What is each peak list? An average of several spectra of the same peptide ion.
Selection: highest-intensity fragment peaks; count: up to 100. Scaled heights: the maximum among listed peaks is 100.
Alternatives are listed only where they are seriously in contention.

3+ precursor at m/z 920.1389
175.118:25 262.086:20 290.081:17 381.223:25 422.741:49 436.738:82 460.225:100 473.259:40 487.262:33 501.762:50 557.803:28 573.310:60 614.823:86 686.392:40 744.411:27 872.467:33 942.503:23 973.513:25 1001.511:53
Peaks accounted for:
y_1	175.118
y_4	460.225
y_5	573.310
y_6	686.392
y_8	942.503
b_3	473.259
b_6	744.411
b_7	872.467
b_7^2	436.738
b_8	1001.511
b_9^2	557.803
b_10^2	614.823
a_8	973.513
internal-TC(cam)	262.086
internal-C(cam)E	290.081
Top hit: (itraq4)-GRDTLGQEINVTC(cam)EVQQLLGNNR, 99%
Intensity explained: 81% | Protein match: ATP synthase subunit beta, chloroplastic (atpB, P19366) | Protein positions: 51-73 | Order not fixed by the main ion series: G1-D3, T4-G6, V11-V15, G20-N22

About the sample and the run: Sample origin: Arabidopsis thaliana. Frag. method: HCD.